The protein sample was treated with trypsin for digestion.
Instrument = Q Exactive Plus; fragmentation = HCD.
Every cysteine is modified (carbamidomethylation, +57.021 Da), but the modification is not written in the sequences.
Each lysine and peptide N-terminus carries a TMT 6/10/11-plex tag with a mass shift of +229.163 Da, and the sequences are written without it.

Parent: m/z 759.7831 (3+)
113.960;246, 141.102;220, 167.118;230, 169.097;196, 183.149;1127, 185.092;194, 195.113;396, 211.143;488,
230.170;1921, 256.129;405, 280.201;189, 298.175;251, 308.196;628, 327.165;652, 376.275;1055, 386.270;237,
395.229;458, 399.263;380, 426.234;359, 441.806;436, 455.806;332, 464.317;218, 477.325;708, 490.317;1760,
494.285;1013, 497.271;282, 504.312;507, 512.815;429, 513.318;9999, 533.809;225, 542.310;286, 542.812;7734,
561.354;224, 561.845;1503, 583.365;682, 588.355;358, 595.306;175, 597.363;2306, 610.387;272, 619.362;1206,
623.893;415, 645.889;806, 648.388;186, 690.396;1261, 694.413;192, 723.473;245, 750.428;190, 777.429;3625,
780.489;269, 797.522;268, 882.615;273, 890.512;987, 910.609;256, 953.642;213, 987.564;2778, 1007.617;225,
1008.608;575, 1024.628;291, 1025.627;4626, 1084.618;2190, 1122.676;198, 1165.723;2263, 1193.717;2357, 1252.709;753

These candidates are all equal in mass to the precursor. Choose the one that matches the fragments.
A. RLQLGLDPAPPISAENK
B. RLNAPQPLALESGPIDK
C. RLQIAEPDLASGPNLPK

Choice A, RLQLGLDPAPPISAENK. b and y ions matched to peaks: 24 for A, 2 for B and 4 for C.

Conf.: high
Marked peaks: {"513.318": "b7++", "542.812": "y8++", "1025.627": "b7", "777.429": "y5", "987.564": "y7", "1193.717": "b9", "597.363": "b9++", "1165.723": "a9", "1084.618": "y8", "230.170": "whole tag", "490.317": "y2", "561.845": "b8++", "690.396": "y4", "619.362": "y3", "183.149": "internal PI-CO", "376.275": "y1", "494.285": "y7++", "890.512": "y6", "645.889": "b10++", "1252.709": "y10", "308.196": "internal PPI", "1008.608": "b7-NH3", "504.312": "b7-H2O++", "211.143": "internal PI", "395.229": "internal PPIS", "195.113": "internal PP", "399.263": "b5++", "588.355": "b9-H2O++", "455.806": "b6++", "610.387": "b3-NH3", "780.489": "b5-NH3", "797.522": "b5", "910.609": "b6", "298.175": "internal PIS", "723.473": "b4-NH3", "386.270": "b1", "167.118": "internal PP-CO", "533.809": "y8-H2O++", "1007.617": "b7-H2O", "141.102": "internal PA-CO", "1122.676": "b8", "169.097": "internal PA", "694.413": "b11++", "595.306": "internal PPISAE"}